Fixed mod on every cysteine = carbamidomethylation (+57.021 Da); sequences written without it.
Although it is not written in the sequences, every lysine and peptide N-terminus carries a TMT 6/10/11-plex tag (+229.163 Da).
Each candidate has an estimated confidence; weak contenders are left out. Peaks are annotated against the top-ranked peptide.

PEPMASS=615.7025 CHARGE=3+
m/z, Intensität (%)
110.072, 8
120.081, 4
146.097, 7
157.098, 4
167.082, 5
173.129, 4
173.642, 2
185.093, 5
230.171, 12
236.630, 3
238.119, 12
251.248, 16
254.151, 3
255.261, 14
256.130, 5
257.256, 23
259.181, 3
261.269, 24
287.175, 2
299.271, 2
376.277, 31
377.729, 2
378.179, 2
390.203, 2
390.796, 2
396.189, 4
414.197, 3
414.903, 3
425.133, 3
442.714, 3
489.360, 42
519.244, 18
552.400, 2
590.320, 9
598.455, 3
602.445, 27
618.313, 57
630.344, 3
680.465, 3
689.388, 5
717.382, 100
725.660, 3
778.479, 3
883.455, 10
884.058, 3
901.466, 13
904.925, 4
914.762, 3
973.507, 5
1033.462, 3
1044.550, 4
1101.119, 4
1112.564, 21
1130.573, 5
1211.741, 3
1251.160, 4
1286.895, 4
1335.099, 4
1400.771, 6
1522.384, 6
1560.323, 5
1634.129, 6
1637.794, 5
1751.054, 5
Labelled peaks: 376.277 -> y1+ +K, 489.360 -> y2+ +I, 602.445 -> y3+ +L, 390.203 -> b1+ +C, 519.244 -> b2+ +E, 618.313 -> b3+ +V, 717.382 -> b4+ +V, 901.466 -> b6+ +PS, 1130.573 -> b9+ +AAS, 883.455 -> b6-H2O+, 1112.564 -> b9-H2O+, 590.320 -> a3+, 689.388 -> a4+, 157.098 -> int PS-CO, 167.082 -> int PS-H2O, 185.093 -> int PS, 238.119 -> int PSA-H2O, 256.130 -> int PSA, 414.197 -> int PSAAS, 230.171 -> intact tag
Proposed peptides:
  CEVVPSAASLLIK | secure
Mods: only the fixed ones; Elemental formula: C77[13C]8H147N17[15N]2O23S; Theoretical neutral mass: 1844.0847 Da; Error: +0.5 ppm

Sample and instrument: The material is from Mytilus galloprovincialis. The proteins were cleaved with trypsin. Run on LTQ Orbitrap Elite.